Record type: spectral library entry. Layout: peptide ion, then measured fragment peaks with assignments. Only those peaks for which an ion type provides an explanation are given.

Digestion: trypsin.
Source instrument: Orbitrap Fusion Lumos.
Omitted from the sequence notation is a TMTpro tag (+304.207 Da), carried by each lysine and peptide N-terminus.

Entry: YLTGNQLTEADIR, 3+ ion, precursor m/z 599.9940
mz=172.071 RelativeIntensity=8 annotation=internal-GN, mz=175.119 RelativeIntensity=14 annotation=y1, mz=231.097 RelativeIntensity=4 annotation=internal-TE, mz=271.176 RelativeIntensity=7 annotation=y2-NH3, mz=273.119 RelativeIntensity=7 annotation=internal-TGN, mz=288.203 RelativeIntensity=100 annotation=y2, mz=305.213 RelativeIntensity=5 annotation=cleaved tag, mz=403.229 RelativeIntensity=7 annotation=y3,
mz=417.160 RelativeIntensity=5 annotation=internal-TEAD, mz=440.282 RelativeIntensity=10 annotation=a1, mz=468.277 RelativeIntensity=62 annotation=b1, mz=474.267 RelativeIntensity=18 annotation=y4, mz=553.364 RelativeIntensity=6 annotation=a2, mz=581.361 RelativeIntensity=66 annotation=b2, mz=603.308 RelativeIntensity=25 annotation=y5, mz=654.413 RelativeIntensity=4 annotation=a3,
mz=664.398 RelativeIntensity=6 annotation=b3-H2O, mz=682.408 RelativeIntensity=41 annotation=b3, mz=704.356 RelativeIntensity=82 annotation=y6, mz=721.420 RelativeIntensity=5 annotation=b4-H2O, mz=739.430 RelativeIntensity=31 annotation=b4, mz=799.427 RelativeIntensity=4 annotation=y7-H2O, mz=817.440 RelativeIntensity=32 annotation=y7, mz=825.479 RelativeIntensity=4 annotation=a5,
mz=853.473 RelativeIntensity=24 annotation=b5, mz=928.471 RelativeIntensity=8 annotation=y8-NH3, mz=964.505 RelativeIntensity=6 annotation=b6-NH3, mz=981.531 RelativeIntensity=13 annotation=b6
How sure: 99%